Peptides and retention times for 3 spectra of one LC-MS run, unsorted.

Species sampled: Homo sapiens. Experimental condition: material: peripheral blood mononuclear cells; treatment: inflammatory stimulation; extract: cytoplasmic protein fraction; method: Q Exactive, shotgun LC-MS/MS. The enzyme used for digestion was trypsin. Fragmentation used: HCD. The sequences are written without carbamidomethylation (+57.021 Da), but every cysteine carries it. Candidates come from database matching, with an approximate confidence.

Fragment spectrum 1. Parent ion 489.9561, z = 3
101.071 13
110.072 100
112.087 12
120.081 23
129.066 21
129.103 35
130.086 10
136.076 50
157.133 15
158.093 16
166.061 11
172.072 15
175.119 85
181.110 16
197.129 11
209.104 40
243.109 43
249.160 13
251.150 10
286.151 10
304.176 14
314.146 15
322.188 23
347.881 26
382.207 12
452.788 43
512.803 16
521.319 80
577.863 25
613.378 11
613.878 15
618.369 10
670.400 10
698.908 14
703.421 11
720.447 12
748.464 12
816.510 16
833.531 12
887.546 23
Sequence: AGNAIHAILLYRR
P(correct): 0.99
Other possibilities: none in contention
Interpreted peaks:
- a2, 101.071
- imm. H, 110.072
- imm. R-NH3, 112.087
- b2, 129.066
- imm. Y, 136.076
- y1-NH3, 158.093
- GN internal, 172.072
- y1, 175.119
- HA-CO internal, 181.110
- HA internal, 209.104
- b3, 243.109
- IH internal, 251.150
- a4, 286.151
- b4, 314.146
- AIH internal, 322.188
- y7^2, 452.788
- y8-NH3^2, 512.803
- y8^2, 521.319
- y9^2, 577.863
- y10^2, 613.378
- y10^2+i, 613.878
- y11^2, 670.400
- y12^2, 698.908
- y5-NH3, 703.421
- y5, 720.447
- y6-NH3, 816.510
- y6, 833.531
- y7-NH3, 887.546
tR = 88.3 min

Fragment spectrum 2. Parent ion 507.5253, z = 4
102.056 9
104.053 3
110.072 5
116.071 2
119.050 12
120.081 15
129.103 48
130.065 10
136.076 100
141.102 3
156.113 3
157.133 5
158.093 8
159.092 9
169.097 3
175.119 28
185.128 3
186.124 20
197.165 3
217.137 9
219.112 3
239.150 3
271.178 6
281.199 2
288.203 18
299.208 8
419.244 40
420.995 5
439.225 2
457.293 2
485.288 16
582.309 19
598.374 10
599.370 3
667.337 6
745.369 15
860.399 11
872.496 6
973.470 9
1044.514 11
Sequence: KGIWLEAGKALDYYMLR
P(correct): 0.99
Other possibilities: none in contention
Interpreted peaks:
- imm. E, 102.056
- imm. M, 104.053
- imm. Y, 136.076
- b3-H2O^2, 141.102
- AL-CO internal, 157.133
- y1-NH3, 158.093
- imm. W, 159.092
- b2-NH3, 169.097
- y1, 175.119
- AL internal, 185.128
- b2, 186.124
- y2-NH3, 271.178
- b3-H2O, 281.199
- y2, 288.203
- b3, 299.208
- y3, 419.244
- a4, 457.293
- b4, 485.288
- y4, 582.309
- b5, 598.374
- y5, 745.369
- y6, 860.399
- y8, 1044.514
tR = 194.1 min

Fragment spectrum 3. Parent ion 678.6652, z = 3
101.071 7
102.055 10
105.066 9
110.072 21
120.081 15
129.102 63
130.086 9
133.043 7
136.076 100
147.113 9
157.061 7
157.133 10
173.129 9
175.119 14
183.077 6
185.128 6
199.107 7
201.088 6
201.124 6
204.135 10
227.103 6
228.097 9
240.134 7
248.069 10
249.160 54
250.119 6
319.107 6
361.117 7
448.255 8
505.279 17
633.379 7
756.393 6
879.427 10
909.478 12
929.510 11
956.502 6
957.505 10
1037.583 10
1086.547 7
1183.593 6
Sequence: YISCAECLKFEKGPFGK
P(correct): 0.99
Other possibilities: none in contention
Interpreted peaks:
- imm. E, 102.055
- imm. F, 120.081
- y1-H2O, 129.102
- y1-NH3, 130.086
- imm. C(cam), 133.043
- imm. Y, 136.076
- y1, 147.113
- IS-CO internal, 173.129
- AE-H2O internal, 183.077
- AE internal, 201.088
- IS internal, 201.124
- y2, 204.135
- SC internal, 248.069
- a2, 249.160
- SCA internal, 319.107
- CAE internal, 361.117
- y4, 448.255
- y5, 505.279
- y6, 633.379
- y15^2, 879.427
- y8, 909.478
- y9, 1037.583
tR = 108.2 min